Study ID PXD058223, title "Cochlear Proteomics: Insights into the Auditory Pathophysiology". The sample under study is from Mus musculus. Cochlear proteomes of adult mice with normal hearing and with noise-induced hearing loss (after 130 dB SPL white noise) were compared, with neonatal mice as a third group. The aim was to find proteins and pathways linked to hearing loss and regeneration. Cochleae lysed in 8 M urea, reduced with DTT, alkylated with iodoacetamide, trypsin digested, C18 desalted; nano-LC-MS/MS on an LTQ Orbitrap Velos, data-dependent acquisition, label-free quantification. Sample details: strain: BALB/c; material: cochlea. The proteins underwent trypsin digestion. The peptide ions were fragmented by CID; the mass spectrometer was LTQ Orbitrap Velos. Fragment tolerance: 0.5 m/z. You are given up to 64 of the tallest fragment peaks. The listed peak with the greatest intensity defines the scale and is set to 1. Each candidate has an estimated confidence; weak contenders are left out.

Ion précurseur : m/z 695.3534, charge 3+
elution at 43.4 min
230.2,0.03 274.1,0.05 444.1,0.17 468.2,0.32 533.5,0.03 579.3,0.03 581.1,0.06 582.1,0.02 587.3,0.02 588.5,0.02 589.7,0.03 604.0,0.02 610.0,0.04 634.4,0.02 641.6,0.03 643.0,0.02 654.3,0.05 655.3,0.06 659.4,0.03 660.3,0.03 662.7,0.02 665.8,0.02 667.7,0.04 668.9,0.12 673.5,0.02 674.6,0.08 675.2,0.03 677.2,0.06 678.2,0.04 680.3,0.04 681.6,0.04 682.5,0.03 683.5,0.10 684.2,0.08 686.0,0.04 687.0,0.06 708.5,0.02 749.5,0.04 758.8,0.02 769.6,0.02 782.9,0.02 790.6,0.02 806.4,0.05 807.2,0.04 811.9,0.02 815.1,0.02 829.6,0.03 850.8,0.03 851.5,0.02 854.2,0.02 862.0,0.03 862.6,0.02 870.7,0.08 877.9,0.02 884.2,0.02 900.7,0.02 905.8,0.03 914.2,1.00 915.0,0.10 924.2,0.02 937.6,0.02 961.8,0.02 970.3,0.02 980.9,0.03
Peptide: [+57.0215]-SLSQNYGVLKNDEGIAYR 85%
PTMs: carbamidomethylation on the N-terminus
Precursor error: +2.4 ppm
Share of listed intensity explained: 32%
Cleavages seen: 6 of 17
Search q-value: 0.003
Protein match: Peroxiredoxin-2 (Prdx2, Q61171)
Taxon: Mus musculus
Ion assignments:
230.2,0.03 [a2] 274.1,0.05 [none] 444.1,0.17 [none] 468.2,0.32 [none] 533.5,0.03 [y9 2+] 579.3,0.03 [y5] 581.1,0.06 [none] 582.1,0.02 [none] 587.3,0.02 [b5] 588.5,0.02 [none] 589.7,0.03 [none] 604.0,0.02 [none] 610.0,0.04 [none] 634.4,0.02 [none] 641.6,0.03 [none] 643.0,0.02 [none] 654.3,0.05 [none] 655.3,0.06 [none] 659.4,0.03 [none] 660.3,0.03 [none] 662.7,0.02 [none] 665.8,0.02 [none] 667.7,0.04 [none] 668.9,0.12 [none] 673.5,0.02 [none] 674.6,0.08 [none] 675.2,0.03 [none] 677.2,0.06 [none] 678.2,0.04 [none] 680.3,0.04 [none] 681.6,0.04 [none] 682.5,0.03 [none] 683.5,0.10 [none] 684.2,0.08 [none] 686.0,0.04 [none] 687.0,0.06 [none] 708.5,0.02 [y6] 749.5,0.04 [y13 2+] 758.8,0.02 [none] 769.6,0.02 [none] 782.9,0.02 [none] 790.6,0.02 [none] 806.4,0.05 [none] 807.2,0.04 [none] 811.9,0.02 [none] 815.1,0.02 [none] 829.6,0.03 [none] 850.8,0.03 [none] 851.5,0.02 [none] 854.2,0.02 [none] 862.0,0.03 [none] 862.6,0.02 [none] 870.7,0.08 [none] 877.9,0.02 [none] 884.2,0.02 [none] 900.7,0.02 [none] 905.8,0.03 [none] 914.2,1.00 [y16 2+] 915.0,0.10 [none] 924.2,0.02 [none] 937.6,0.02 [y8] 961.8,0.02 [none] 970.3,0.02 [none] 980.9,0.03 [none]